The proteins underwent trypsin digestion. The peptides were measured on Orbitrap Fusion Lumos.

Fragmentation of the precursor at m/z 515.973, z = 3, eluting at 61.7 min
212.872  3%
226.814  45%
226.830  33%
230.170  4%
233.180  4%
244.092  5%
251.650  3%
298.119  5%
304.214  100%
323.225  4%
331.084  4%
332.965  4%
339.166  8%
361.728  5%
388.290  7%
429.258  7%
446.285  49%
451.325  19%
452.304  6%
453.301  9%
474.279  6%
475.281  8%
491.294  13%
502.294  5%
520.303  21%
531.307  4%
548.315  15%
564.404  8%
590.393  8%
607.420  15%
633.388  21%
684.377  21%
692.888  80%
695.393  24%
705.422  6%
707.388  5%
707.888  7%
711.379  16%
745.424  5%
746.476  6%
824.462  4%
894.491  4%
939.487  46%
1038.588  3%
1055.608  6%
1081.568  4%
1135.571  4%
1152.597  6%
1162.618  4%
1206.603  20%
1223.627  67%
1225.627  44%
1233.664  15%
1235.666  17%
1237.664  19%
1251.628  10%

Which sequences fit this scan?
(tmtpro)-WGYLDK(tmtpro)R - strong

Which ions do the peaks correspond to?
304.21 is y2++; 939.49 is b5; 711.38 is b3; 548.32 is b2; 607.42 is y2; 491.29 is b1; 590.39 is y2-NH3; 1055.61 is y6; 705.42 is y3-NH3; 361.73 is y3++; 824.46 is b4; 1038.59 is y6-NH3

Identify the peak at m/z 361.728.
The ion y3++ gives the peak at m/z 361.728; it corresponds to the last 3 residues (DKR), charge 2+.

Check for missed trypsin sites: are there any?
The sequence shows 1: after K6.

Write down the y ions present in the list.
y2, y3 and y6.

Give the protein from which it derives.
histidine kinase (Bd3367, Q6MI13), residues 25 to 31.